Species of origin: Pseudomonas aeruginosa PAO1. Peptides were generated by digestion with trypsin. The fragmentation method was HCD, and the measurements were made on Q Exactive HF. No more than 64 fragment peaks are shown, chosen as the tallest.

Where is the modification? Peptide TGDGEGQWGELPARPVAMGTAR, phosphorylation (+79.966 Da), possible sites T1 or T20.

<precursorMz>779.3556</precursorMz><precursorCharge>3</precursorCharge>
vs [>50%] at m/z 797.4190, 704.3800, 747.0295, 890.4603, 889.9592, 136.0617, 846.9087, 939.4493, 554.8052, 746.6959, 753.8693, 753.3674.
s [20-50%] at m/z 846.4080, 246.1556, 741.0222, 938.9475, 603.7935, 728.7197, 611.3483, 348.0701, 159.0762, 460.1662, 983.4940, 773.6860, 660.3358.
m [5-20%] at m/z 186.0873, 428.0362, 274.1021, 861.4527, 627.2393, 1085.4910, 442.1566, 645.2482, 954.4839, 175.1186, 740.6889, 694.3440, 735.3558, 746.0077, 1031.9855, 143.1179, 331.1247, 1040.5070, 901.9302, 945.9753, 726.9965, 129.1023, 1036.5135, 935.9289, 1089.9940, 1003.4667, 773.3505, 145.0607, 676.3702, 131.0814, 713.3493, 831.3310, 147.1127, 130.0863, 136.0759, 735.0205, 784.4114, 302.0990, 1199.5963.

The peptide is TGDGEGQWGELPARPVAMGT[+79.9663]AR; the site is T20. What is seen for y14++ at 753.3674, y15++ at 846.4080 and y17++ at 938.9475 fits T20 and does not fit T1.

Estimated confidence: high, 99%
Fragment assignments:
- a2, 131.0814
- b2, 159.0762
- y1, 175.1186
- int(GQ), 186.0873
- y2, 246.1556
- b3, 274.1021
- int(DGE), 302.0990
- b4, 331.1247
- b5-H2O, 442.1566
- b5, 460.1662
- y11-H3PO4++, 554.8052
- y11++, 603.7935
- y12-H3PO4++, 611.3483
- b7-H2O, 627.2393
- b7, 645.2482
- y12++, 660.3358
- y14-H3PO4++, 704.3800
- p-H3PO4+++, 746.6959
- p-H3PO4+++ 13C, 747.0295
- y14++, 753.3674
- y14++ 13C, 753.8693
- p-H2O+++, 773.3505
- p-H2O+++ 13C, 773.6860
- y8-H3PO4, 784.4114
- y15-H3PO4++, 797.4190
- b8, 831.3310
- y15++, 846.4080
- y15++ 13C, 846.9087
- y16-H3PO4++, 861.4527
- y17-H3PO4++, 889.9592
- y17-H3PO4++ 13C, 890.4603
- y16-NH3++, 901.9302
- y17++, 938.9475
- y17++ 13C, 939.4493
- y18-H3PO4++, 954.4839
- y18++, 1003.4667
- y19++, 1031.9855
- y20-H3PO4++, 1040.5070